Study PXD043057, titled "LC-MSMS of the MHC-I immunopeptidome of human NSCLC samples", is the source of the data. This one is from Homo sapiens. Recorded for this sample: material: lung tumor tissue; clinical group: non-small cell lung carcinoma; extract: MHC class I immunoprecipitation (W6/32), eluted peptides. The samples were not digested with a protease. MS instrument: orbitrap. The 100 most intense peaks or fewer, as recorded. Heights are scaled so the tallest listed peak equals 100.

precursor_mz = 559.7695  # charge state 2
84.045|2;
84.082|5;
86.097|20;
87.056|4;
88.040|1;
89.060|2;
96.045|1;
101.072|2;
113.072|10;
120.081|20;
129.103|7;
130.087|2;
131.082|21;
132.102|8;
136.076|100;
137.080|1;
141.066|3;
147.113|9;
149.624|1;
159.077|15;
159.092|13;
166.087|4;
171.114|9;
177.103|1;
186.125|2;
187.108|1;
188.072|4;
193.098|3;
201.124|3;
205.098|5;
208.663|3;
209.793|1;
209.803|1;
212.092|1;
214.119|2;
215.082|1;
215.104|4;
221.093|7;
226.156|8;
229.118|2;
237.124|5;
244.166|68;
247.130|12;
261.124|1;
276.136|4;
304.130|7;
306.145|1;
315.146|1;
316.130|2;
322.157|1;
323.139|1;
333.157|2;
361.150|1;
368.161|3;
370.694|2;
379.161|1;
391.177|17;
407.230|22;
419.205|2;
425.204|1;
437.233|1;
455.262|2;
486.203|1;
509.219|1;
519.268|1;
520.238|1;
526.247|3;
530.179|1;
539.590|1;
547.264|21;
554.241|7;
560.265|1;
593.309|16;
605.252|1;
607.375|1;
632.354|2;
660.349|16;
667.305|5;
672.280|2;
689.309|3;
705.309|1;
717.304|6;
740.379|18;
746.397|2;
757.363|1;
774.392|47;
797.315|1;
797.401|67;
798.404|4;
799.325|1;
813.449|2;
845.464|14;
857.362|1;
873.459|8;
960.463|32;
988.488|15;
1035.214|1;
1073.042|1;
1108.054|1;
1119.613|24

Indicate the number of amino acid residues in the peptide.
9 amino acid residues.

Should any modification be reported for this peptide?
None to report.

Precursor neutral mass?
1117.524 Da, found by subtracting 1.00728 from the m/z and multiplying the difference by 2.

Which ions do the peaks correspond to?
147.113 → y1 +K
244.166 → y2 +P
407.230 → y3 +Y
593.309 → y4 +W
740.379 → y5 +F
370.694 → y5 2+
797.401 → y6 +G
960.463 → y7 +Y
159.077 → b2 +GT
379.161 → b4 +YG
129.103 → y1-H2O
130.087 → y1-NH3
226.156 → y2-H2O
141.066 → b2-H2O
304.130 → b3-H2O
361.150 → b4-H2O
857.362 → b7-H2O
131.082 → a2
177.103 → internal GF-CO
193.098 → internal YG-CO
205.098 → internal GF
221.093 → internal YG
261.124 → internal YP
368.161 → internal YGF
391.177 → internal GFW
554.241 → internal YGFW
84.082 → imm. K-NH3
120.081 → imm. F
136.076 → imm. Y
159.092 → imm. W
137.080 → imm. Y 13C
798.404 → y6 13C

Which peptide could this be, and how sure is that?
GTYGFWYPK, probability 0.99

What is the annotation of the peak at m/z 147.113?
m/z 147.113 = y1; the last residue (K), charge 1+.

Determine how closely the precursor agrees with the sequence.
Calculated m/z 559.7689 implies an error of +1.0 ppm.

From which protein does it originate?
Acyl-coenzyme A diphosphatase FITM2 (FITM2, Q8N6M3), residues 232 to 240.

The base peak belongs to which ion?
The signal at m/z 136.076 is annotated imm. Y: the immonium ion of tyrosine.